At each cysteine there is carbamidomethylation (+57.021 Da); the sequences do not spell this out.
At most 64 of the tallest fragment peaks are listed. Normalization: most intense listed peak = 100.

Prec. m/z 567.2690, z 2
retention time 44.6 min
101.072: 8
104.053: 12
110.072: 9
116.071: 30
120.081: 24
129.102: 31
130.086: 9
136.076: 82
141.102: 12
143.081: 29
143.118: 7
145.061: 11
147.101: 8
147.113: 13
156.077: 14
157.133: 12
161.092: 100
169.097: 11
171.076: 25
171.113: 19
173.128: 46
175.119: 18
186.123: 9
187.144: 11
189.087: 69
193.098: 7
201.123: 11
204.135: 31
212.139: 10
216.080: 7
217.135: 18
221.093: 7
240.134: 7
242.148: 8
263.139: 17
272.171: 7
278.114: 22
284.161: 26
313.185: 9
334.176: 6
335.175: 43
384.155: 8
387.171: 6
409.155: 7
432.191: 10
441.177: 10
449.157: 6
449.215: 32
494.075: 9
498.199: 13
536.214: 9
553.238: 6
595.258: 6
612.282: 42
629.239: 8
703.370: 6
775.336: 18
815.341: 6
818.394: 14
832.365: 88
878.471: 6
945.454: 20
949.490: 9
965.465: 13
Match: TSLGYYNMGK - 99%
Formula: C50H76N12O16S; Monoisotopic mass: 1132.5223 Da; Precursor mass error: +1.0 ppm; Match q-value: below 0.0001; Source protein: Subunit of axonemal inner dynein (p38, A4PET3); Location: 239-248; Protein's organism: Chlamydomonas reinhardtii; Neutral mass: 1132.523 Da; Order not fixed by the main ion series: T1-S2
Labelled peaks:
147.113: y1
204.135: y2
335.175: y3
449.215: y4
612.282: y5
775.336: y6
832.365: y7
945.454: y8
189.087: b2
129.102: y1-H2O
130.086: y1-NH3
186.123: y2-H2O
432.191: y4-NH3
595.258: y5-NH3
815.341: y7-NH3
171.076: b2-H2O
284.161: b3-H2O
161.092: a2
143.118: int. LG-CO
171.113: int. LG
173.128: int. SL-CO
193.098: int. GY-CO
201.123: int. SL
221.093: int. GY
278.114: int. YN
334.176: int. LGY
384.155: int. GYY
409.155: int. YNM
441.177: int. YYN
498.199: int. GYYN
104.053: imm M
136.076: imm Y

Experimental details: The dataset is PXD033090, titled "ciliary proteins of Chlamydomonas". The sample was sourced from Chlamydomonas reinhardtii. Conditions of this sample: strain: 21gr (CC-1690, mt+); genotype: wild type; material: cilia. Cleavage enzyme: trypsin. Mass spectrometer Q Exactive HF, fragmentation HCD.